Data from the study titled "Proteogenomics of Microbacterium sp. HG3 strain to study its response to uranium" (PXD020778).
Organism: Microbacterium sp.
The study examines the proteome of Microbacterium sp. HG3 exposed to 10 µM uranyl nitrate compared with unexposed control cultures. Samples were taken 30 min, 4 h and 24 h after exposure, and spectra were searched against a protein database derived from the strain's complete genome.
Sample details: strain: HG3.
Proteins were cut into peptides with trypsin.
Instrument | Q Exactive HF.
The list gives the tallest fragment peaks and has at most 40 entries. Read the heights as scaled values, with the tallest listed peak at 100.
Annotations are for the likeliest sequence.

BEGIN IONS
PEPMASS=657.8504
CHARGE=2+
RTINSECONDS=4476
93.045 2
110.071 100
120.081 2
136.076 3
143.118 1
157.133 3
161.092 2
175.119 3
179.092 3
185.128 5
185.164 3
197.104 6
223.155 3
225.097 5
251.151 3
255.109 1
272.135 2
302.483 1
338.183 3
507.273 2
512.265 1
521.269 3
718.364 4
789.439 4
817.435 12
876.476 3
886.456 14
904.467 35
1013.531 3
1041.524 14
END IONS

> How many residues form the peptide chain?
11 amino acid residues.

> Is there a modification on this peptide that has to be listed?
None to report.

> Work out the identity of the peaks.
y2: 161.092
b2: 272.135
b5: 718.364
b6: 817.435
b7: 904.467
b8: 1041.524
b8++: 521.269
b2-NH3: 255.109
b7-H2O: 886.456
b8-H2O++: 512.265
a6: 789.439
a7: 876.476
a8: 1013.531
int(IA-CO): 157.133
int(IA): 185.128
int(SH-CO): 197.104
int(HI-CO): 223.155
int(SH): 225.097
int(HI): 251.151
int(SHI): 338.183
H immonium: 110.071
F immonium: 120.081

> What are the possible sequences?
DRWFLVSHIAA (confidence 99%)

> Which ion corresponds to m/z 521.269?
It is b8++ at m/z 521.269: the first 8 residues (DRWFLVSH), charge 2+.

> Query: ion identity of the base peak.
The annotation at m/z 110.071 is H immonium, which stands for the immonium ion of histidine.